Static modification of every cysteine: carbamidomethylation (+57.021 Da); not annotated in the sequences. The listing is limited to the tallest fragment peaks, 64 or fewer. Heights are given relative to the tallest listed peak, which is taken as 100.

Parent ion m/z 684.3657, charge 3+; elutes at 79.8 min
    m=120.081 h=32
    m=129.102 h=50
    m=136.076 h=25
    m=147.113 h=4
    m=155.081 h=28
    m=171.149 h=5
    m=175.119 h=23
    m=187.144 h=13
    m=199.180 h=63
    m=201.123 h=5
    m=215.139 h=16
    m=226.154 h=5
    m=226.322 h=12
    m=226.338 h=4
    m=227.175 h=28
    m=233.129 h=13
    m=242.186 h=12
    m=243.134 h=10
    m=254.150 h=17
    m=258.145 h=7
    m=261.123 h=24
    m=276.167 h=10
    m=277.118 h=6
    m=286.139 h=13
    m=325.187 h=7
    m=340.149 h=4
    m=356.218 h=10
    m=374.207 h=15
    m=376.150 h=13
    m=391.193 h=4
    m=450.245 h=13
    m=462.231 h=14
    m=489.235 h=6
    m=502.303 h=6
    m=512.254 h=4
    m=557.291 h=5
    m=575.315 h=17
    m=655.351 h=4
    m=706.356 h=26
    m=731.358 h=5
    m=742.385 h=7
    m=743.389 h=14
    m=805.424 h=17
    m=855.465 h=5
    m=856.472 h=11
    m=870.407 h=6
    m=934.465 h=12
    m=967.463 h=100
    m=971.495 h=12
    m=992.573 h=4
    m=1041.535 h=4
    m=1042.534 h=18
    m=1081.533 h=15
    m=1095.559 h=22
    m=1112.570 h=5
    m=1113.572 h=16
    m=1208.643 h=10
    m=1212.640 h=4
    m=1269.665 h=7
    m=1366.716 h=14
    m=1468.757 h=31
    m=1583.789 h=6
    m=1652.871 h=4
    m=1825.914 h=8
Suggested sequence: N(deam)GIIKTDKVFEVMLATDR
How sure: 95%
Modifications: deamidation on N1
Elemental formula: C90H151N23O29S
Calculated monoisotopic mass: 2050.0769 Da
Matched intensity: 21%
Backbone bonds with an ion: 11 of 17
Taxon: Rattus norvegicus
Ions assigned:
    m=120.081 h=32 <Imm-F>
    m=129.102 h=50 <?>
    m=136.076 h=25 <?>
    m=147.113 h=4 <?>
    m=155.081 h=28 <?>
    m=171.149 h=5 <?>
    m=175.119 h=23 <y1+>
    m=187.144 h=13 <?>
    m=199.180 h=63 <?>
    m=201.123 h=5 <?>
    m=215.139 h=16 <?>
    m=226.154 h=5 <?>
    m=226.322 h=12 <?>
    m=226.338 h=4 <?>
    m=227.175 h=28 <?>
    m=233.129 h=13 <?>
    m=242.186 h=12 <?>
    m=243.134 h=10 <?>
    m=254.150 h=17 <?>
    m=258.145 h=7 <a3+>
    m=261.123 h=24 <?>
    m=276.167 h=10 <?>
    m=277.118 h=6 <?>
    m=286.139 h=13 <b3+>
    m=325.187 h=7 <?>
    m=340.149 h=4 <?>
    m=356.218 h=10 <?>
    m=374.207 h=15 <?>
    m=376.150 h=13 <?>
    m=391.193 h=4 <y3+>
    m=450.245 h=13 <?>
    m=462.231 h=14 <y4+>
    m=489.235 h=6 <?>
    m=502.303 h=6 <?>
    m=512.254 h=4 <?>
    m=557.291 h=5 <?>
    m=575.315 h=17 <y5+>
    m=655.351 h=4 <?>
    m=706.356 h=26 <y6+>
    m=731.358 h=5 <?>
    m=742.385 h=7 <?>
    m=743.389 h=14 <b7+>
    m=805.424 h=17 <y7+>
    m=855.465 h=5 <?>
    m=856.472 h=11 <?>
    m=870.407 h=6 <?>
    m=934.465 h=12 <y8+>
    m=967.463 h=100 <?>
    m=971.495 h=12 <?>
    m=992.573 h=4 <?>
    m=1041.535 h=4 <?>
    m=1042.534 h=18 <?>
    m=1081.533 h=15 <y9+>
    m=1095.559 h=22 <?>
    m=1112.570 h=5 <?>
    m=1113.572 h=16 <?>
    m=1208.643 h=10 <?>
    m=1212.640 h=4 <?>
    m=1269.665 h=7 <?>
    m=1366.716 h=14 <?>
    m=1468.757 h=31 <?>
    m=1583.789 h=6 <?>
    m=1652.871 h=4 <y14+>
    m=1825.914 h=8 <?>

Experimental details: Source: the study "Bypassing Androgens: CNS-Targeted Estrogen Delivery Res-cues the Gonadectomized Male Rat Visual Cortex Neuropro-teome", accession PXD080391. Biological source: Rattus norvegicus. The study asks how androgen deprivation by orchiectomy changes the visual cortex proteome of male Brown Norway rats. It also tests whether brain-targeted estradiol delivery from DHED prodrug eye drops reverses these changes. The discovery comparison is intact (naive) versus orchiectomized rats, n=5 each; a second set compares orchiectomized rats given DHED or vehicle eye drops for 21 days. Sample conditions: strain: Brown Norway; material: visual cortex; treatment: orchiectomy. enzyme=trypsin. Spectrometer: Orbitrap Exploris 480.